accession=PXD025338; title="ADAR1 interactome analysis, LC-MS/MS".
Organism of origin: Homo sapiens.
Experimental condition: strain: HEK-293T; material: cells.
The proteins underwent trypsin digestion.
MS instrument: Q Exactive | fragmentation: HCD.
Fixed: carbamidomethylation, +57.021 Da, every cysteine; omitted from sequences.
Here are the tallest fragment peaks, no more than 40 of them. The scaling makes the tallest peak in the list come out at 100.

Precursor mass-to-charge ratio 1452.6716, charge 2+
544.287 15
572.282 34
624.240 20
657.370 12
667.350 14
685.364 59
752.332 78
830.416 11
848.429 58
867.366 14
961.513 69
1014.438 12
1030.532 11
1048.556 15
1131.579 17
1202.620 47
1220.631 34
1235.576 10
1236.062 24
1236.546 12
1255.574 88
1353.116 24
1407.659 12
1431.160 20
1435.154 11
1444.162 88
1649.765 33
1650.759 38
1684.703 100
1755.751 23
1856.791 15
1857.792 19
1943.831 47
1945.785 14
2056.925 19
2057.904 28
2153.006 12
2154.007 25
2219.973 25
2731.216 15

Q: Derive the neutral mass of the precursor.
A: 2903.329 Da, from (m/z − 1.00728) × 2.

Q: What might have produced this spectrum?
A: TVSFHLYISTAPCGDGALFDKSCSDR [almost certain]

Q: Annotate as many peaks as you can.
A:
mz,ion
544.29,a5
572.28,b5
624.24,y5
657.37,a6
667.35,b6-H2O
685.36,b6
752.33,y6
830.42,b7-H2O
848.43,b7
867.37,y7
961.51,b8
1014.44,y8
1030.53,b9-H2O
1048.56,b9
1131.58,b10-H2O
1202.62,b11-H2O
1220.63,b11
1235.58,y22^2
1255.57,y11
1444.16,precursor-NH3^2
1649.77,b15
1650.76,b15 isotope
1684.70,y15
1755.75,y16
1856.79,y17
1857.79,y17 isotope
1943.83,y18
2056.93,y19
2153.01,b20
2154.01,b20 isotope
2219.97,y20

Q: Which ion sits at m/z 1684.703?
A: m/z 1684.703, ion y15, the last 15 residues (PCGDGALFDKSCSDR), charge 1+.

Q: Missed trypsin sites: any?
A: No cut occurred after K21, so the count is 1.

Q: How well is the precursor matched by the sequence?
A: Compared with the calculated m/z (1452.6682), the error amounts to +2.3 ppm.

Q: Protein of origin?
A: Double-stranded RNA-specific adenosine deaminase (ADAR, P55265), residues 954 to 979.